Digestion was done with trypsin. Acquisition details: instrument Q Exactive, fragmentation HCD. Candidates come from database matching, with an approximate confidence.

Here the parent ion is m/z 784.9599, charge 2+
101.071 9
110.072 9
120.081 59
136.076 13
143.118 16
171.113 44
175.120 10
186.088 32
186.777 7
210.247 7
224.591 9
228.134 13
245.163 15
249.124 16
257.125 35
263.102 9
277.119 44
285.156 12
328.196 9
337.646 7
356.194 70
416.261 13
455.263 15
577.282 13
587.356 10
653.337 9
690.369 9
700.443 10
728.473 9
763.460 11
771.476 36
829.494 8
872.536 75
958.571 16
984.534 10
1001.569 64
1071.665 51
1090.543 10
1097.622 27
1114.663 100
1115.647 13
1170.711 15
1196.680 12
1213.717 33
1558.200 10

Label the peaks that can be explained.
{"1114.663": "y9", "872.536": "y7", "356.194": "b4", "1001.569": "y8", "171.113": "b2", "771.476": "y6", "257.125": "int(AGQ)", "1213.717": "y10", "186.088": "int(GQ)", "1097.622": "y9-17", "143.118": "a2", "455.263": "b5", "228.134": "b3", "416.261": "y3", "1196.680": "y10-17", "285.156": "int(GQV)", "984.534": "y8-17", "175.120": "y1", "587.356": "y4", "700.443": "y5", "328.196": "a4", "101.071": "Q immonium"}

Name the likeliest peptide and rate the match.
VAGQVLETALK(+43.01)QLR
Chance of being right: 0.90

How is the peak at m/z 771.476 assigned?
m/z 771.476 is identified as y6, representing the last 6 residues (ALKQLR), charge 1+.

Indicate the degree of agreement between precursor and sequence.
Theory gives m/z 784.9596; the error is then +0.4 ppm.